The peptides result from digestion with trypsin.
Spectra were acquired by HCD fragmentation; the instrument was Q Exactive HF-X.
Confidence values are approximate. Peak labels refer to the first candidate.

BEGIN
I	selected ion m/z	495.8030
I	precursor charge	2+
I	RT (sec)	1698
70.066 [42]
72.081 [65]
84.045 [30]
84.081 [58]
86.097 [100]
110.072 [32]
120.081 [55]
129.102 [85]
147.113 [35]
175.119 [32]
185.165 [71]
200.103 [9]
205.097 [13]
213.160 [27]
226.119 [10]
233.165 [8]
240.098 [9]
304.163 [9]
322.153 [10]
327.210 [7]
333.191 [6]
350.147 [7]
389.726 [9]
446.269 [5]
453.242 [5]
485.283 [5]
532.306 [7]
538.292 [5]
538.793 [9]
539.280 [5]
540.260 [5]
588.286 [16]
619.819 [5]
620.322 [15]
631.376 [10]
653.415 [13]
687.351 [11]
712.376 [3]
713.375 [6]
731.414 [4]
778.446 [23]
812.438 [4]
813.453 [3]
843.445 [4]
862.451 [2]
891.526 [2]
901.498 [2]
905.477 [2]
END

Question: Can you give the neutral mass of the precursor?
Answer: The calculation (m/z − 1.00728) × 2 returns 989.591 Da.

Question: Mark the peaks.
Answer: 147.113 y1 +K, 532.306 y4 +EQK, 631.376 y5 +V, 778.446 y6 +F, 389.726 y6 2+, 891.526 y7 +L, 446.269 y7 2+, 213.160 b2 +VL, 129.102 y1-H2O, 185.165 a2, 72.081 Imm-V, 84.045 Imm-E-H2O, 84.081 Imm-K-NH3, 86.097 Imm-L/I, 120.081 Imm-F

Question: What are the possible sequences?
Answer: VLFVEQKK
Confidence in the match: 99%
Likely co-fragmented peptide: FGVVANNNR, 2+, precursor 495.76. Ions: 175.119 y1, 205.097 b2, 304.163 b3, 588.286 y5, 687.351 y6, 843.445 y8